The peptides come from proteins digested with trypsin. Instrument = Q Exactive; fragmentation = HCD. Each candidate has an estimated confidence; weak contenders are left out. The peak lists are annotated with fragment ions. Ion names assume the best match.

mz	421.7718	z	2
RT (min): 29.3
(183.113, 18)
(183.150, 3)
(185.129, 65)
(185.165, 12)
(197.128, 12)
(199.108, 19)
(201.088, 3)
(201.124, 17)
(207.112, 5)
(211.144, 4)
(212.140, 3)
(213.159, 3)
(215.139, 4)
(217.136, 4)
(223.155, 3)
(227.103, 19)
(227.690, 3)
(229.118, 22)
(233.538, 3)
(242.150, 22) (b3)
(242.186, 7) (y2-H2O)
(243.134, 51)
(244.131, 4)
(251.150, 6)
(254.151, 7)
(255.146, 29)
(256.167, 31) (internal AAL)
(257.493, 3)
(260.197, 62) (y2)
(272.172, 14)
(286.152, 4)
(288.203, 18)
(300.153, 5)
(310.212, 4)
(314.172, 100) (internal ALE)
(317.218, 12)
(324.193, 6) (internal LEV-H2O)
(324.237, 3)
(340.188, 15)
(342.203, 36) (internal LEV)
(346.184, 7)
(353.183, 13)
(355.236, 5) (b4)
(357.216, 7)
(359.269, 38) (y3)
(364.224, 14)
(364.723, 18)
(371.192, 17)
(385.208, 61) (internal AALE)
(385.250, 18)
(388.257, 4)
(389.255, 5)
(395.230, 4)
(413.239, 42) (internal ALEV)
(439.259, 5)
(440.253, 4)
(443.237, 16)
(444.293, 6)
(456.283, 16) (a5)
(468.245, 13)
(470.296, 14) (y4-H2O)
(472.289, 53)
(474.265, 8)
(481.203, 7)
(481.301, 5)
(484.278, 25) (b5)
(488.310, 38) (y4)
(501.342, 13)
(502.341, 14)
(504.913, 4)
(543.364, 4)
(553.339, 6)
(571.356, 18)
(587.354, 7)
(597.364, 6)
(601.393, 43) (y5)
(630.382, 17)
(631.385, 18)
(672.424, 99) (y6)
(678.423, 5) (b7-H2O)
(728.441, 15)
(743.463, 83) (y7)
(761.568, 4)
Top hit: VAALEVLK
Assignment confidence: very strong, 99%
Modifications: none
Chemical formula: C39H71N9O11
Monoisotopic mass: 841.5273 Da
Intensity explained: 50%
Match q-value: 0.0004